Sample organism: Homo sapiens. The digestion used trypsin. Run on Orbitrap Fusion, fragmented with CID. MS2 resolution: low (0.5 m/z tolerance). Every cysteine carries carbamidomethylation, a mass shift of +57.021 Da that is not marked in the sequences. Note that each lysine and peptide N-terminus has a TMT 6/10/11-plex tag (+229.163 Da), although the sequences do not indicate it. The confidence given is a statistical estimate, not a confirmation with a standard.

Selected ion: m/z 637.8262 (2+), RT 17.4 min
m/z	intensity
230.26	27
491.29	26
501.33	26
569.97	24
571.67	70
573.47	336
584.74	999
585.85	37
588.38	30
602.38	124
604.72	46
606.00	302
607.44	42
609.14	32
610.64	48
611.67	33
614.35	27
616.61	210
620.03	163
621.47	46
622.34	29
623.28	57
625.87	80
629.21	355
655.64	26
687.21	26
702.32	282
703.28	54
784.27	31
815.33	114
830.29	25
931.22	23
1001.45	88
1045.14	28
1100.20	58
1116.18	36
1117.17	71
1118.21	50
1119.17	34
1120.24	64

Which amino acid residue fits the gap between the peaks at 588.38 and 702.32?
The separation is 113.94, consistent with asparagine (N) at residue mass 114.04.

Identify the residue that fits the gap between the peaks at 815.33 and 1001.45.
A gap of 186.12 fits tryptophan (W), residue mass 186.08.

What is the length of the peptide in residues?
Its length is 9 residues.

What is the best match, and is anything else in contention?
NNDNGAWVR, very high

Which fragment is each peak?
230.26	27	unknown
491.29	26	unknown
501.33	26	unknown
569.97	24	unknown
571.67	70	unknown
573.47	336	b3+
584.74	999	unknown
585.85	37	unknown
588.38	30	y5+
602.38	124	unknown
604.72	46	unknown
606.00	302	unknown
607.44	42	unknown
609.14	32	unknown
610.64	48	unknown
611.67	33	unknown
614.35	27	unknown
616.61	210	unknown
620.03	163	unknown
621.47	46	unknown
622.34	29	unknown
623.28	57	unknown
625.87	80	unknown
629.21	355	p-H2O++
655.64	26	unknown
687.21	26	b4+
702.32	282	y6+
703.28	54	y6+ isotope
784.27	31	unknown
815.33	114	b6+
830.29	25	unknown
931.22	23	unknown
1001.45	88	b7+
1045.14	28	unknown
1100.20	58	unknown
1116.18	36	unknown
1117.17	71	unknown
1118.21	50	unknown
1119.17	34	unknown
1120.24	64	unknown

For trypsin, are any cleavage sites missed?
It has none.